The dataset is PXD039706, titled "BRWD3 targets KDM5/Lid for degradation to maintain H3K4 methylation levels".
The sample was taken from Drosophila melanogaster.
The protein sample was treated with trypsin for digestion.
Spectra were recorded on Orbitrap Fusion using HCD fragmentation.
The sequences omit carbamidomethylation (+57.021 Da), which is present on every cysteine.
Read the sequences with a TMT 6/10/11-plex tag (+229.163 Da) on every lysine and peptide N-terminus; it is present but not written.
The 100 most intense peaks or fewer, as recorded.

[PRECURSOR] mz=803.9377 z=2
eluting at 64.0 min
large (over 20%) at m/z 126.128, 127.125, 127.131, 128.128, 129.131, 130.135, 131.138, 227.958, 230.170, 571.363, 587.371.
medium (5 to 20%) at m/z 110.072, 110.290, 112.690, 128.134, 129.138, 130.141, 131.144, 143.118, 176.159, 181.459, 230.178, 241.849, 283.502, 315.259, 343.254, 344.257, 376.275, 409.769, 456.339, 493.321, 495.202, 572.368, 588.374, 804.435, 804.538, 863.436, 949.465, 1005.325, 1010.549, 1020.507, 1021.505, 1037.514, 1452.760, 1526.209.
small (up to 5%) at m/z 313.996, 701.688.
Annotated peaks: 131.138: reporter | 230.170: intact tag | 128.128: reporter | 129.131: reporter | 126.128: reporter | 587.371: y4 | 571.363: b3 | 127.125: reporter | 130.135: reporter | 127.131: reporter | 130.141: reporter | 131.144: reporter | 315.259: a1 | 129.138: reporter | 128.134: reporter | 343.254: b1 | 588.374: y4 M+1 | 1020.507: b7 | 456.339: b2 | 376.275: y1 | 572.368: b3 M+1 | 1021.505: b7 M+1 | 949.465: b6
ID: ILDMCSAPGGK (prob. 0.99)
PTMs: only the fixed ones
Formula: C63[13C]8H121N15[15N]2O20S2
Monoisotopic mass: 1605.8624 Da
Bonds covered: 6 of 10
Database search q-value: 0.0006
Protein's organism: Drosophila melanogaster
Measured neutral mass: 1605.861 Da
Residues the ladder does not order: M4-S6, P8-G10